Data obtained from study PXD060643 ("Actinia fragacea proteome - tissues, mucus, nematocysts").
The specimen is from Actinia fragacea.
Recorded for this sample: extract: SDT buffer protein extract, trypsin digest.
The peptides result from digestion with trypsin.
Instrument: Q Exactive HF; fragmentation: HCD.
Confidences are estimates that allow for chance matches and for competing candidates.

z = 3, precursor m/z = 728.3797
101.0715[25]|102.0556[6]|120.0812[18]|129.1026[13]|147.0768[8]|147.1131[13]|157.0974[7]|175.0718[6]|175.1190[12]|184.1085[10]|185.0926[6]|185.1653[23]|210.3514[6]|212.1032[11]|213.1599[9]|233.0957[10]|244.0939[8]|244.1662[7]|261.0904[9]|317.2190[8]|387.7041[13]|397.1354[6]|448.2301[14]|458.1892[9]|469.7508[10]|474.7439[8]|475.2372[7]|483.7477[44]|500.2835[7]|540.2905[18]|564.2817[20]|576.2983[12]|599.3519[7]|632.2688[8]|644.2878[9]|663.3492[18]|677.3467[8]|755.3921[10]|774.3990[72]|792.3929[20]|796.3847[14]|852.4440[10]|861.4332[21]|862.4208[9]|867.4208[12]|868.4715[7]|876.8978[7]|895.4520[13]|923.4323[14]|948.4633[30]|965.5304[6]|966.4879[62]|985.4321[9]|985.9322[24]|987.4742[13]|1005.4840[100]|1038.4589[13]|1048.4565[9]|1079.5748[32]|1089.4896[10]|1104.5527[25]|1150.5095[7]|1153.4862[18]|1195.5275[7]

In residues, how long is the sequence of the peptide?
Length: 22 residues.

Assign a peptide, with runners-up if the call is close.
NPPKETEVALVGSSPTSGDVAK
Confidence: 0.99

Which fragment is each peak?
147.1131: y1, 317.2190: y3, 576.2983: y6, 677.3467: y7, 774.3990: y8, 387.7041: y8++, 861.4332: y9, 948.4633: y10, 1005.4840: y11, 1104.5527: y12, 212.1032: b2, 796.3847: b7, 895.4520: b8, 448.2301: b8++, 966.4879: b9, 483.7477: b9++, 1079.5748: b10, 540.2905: b10++, 129.1026: y1-H2O, 987.4742: y11-H2O, 475.2372: b9-NH3++, 184.1085: a2, 147.0768: int. SS-CO, 157.0974: int. VG, 175.0718: int. SS, 185.0926: int. SP, 185.1653: int. LV-CO, 213.1599: int. LV, 458.1892: int. PTSGD, 102.0556: E immonium

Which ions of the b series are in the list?
b2, b7, b8, b9 and b10.

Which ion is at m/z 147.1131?
It is y1 at m/z 147.1131: the last residue (K), charge 1+.

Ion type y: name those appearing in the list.
y1, y3, y6, y7, y8, y9, y10, y11 and y12.

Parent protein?
Heat shock protein beta-6-like (LOC116303826, A0A6P8IQR8, Actinia tenebrosa), residues 81 to 102.